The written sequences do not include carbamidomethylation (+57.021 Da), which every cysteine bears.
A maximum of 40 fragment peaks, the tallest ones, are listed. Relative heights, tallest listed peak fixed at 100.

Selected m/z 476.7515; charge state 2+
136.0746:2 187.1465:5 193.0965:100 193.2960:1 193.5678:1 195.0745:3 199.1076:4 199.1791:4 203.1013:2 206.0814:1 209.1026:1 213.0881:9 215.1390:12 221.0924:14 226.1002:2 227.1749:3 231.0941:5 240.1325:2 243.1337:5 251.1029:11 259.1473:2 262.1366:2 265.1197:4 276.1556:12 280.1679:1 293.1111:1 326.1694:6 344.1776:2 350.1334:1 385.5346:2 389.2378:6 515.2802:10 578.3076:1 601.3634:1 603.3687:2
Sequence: GYETLLEK
Match probability: 95%
Calculated monoisotopic mass: 951.4913 Da
Precursor error: -3.0 ppm
Explained intensity: 72%
Protein: Albumin (LOC106041911, A0A8B9EC57)
Order not shown by the fragments: G1-Y2, T4-L5, E7-K8
Peak annotations: 136.0746 = Imm-Y, 193.0965 = a(2), 199.1791 = internal-LL-CO, 215.1390 = internal-TL, 221.0924 = b(2), 227.1749 = internal-LL, 243.1337 = internal-LE, 265.1197 = internal-YE-CO, 276.1556 = y(2), 293.1111 = internal-YE, 326.1694 = internal-ETL-H2O, 344.1776 = internal-ETL, 350.1334 = b(3), 389.2378 = y(3), 603.3687 = y(5)

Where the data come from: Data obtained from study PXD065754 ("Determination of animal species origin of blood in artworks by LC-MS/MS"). Sample conditions: extract: tryptic peptide digest. Protease: trypsin. Recorded on timsTOF HT.